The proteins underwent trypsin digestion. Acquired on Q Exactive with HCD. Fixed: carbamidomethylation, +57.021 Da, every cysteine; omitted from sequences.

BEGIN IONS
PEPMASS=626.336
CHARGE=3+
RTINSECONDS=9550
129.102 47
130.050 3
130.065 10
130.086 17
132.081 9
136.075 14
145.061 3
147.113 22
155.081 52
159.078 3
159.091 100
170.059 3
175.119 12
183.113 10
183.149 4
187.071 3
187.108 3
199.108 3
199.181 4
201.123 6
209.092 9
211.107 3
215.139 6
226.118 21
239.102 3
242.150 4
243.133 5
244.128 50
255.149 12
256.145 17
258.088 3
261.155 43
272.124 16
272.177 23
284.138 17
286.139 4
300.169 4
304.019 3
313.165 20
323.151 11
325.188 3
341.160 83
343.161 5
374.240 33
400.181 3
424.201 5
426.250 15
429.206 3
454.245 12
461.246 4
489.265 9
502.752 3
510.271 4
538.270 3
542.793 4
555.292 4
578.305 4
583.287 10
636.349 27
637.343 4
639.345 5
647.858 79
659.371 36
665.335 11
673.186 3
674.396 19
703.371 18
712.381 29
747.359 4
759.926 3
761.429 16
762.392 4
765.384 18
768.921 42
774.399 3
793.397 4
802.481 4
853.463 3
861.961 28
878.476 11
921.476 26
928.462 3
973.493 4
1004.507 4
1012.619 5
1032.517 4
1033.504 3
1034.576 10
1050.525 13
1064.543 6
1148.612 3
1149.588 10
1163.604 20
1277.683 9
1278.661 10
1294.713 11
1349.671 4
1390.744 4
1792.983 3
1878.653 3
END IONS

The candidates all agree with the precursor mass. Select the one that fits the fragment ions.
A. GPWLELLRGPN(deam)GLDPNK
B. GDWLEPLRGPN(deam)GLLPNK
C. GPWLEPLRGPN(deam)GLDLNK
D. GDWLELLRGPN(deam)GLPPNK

GPWLEPLRGPN(deam)GLDLNK, option C. b and y ions matched in the spectrum: 11 for A, 4 for B, 16 for C and 3 for D.

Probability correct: 99%
Assigned peaks: 129.102 is y1-H2O; 130.086 is y1-NH3; 147.113 is y1; 155.081 is b2; 159.091 is Imm-W; 215.139 is int. LE-CO; 243.133 is int. LE; 244.128 is y2-NH3; 256.145 is int. PW-CO; 261.155 is y2; 272.177 is int. WL-CO; 284.138 is int. PW; 286.139 is int. N(deam)GL; 300.169 is int. WL; 313.165 is a3; 323.151 is b3-H2O; 341.160 is b3; 343.161 is int. DLN; 374.240 is y3; 426.250 is a4; 454.245 is b4; 489.265 is y4; 542.793 is y10^2; 555.292 is a5; 583.287 is b5; 636.349 is int. PLRGPN(deam); 639.345 is y12-NH3^2; 647.858 is y12^2; 659.371 is y6; 703.371 is y13-H2O^2; 712.381 is y13^2; 768.921 is y14^2; 774.399 is y7; 861.961 is y15^2; 1277.683 is y12-NH3; 1294.713 is y12